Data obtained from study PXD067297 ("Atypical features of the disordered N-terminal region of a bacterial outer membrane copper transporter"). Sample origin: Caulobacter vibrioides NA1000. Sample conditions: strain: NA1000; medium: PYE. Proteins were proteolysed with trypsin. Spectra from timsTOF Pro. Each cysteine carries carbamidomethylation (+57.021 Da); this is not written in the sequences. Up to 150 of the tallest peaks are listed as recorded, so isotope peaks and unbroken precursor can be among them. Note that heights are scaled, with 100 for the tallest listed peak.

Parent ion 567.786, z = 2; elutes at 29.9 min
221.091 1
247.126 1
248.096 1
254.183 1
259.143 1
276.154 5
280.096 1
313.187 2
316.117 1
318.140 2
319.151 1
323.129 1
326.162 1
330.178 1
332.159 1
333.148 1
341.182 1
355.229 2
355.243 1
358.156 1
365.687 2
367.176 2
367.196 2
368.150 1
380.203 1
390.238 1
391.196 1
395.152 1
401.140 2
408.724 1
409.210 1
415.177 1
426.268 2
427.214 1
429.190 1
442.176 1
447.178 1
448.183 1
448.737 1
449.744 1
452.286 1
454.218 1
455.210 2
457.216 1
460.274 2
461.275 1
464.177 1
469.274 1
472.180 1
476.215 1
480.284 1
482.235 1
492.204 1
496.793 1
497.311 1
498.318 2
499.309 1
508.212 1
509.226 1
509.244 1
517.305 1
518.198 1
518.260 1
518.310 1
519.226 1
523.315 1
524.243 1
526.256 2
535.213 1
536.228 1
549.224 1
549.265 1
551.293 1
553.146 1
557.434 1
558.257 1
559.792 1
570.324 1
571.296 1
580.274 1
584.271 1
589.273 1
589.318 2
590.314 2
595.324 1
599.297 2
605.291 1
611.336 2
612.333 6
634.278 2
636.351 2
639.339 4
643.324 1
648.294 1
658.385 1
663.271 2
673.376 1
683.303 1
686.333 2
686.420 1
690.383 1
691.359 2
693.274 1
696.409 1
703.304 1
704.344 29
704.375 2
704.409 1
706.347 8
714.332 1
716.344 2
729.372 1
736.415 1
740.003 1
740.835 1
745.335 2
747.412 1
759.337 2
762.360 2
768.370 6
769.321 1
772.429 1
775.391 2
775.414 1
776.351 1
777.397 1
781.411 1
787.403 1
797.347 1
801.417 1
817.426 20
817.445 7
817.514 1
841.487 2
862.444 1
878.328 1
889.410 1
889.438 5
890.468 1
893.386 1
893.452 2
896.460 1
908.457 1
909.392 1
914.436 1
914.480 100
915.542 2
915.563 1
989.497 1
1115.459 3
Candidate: GYPIDQ(deam)LAEK, 0.99
Formula: C51H79N11O18
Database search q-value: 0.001
Source protein: Citrate synthase (CCNA_01983, A0A0H3C985)
Organism: Caulobacter vibrioides
Peak assignments:
m/z 221.091: b2
m/z 276.154: y2
m/z 318.140: b3
m/z 358.156: int IDQ(deam)
m/z 448.737: y8-H2O++
m/z 455.210: int PIDQ(deam)
m/z 460.274: y4
m/z 461.275: y4 iso1
m/z 589.318: y5
m/z 686.333: y6-H2O
m/z 704.344: y6
m/z 817.426: y7
m/z 896.460: y8-H2O
m/z 914.480: y8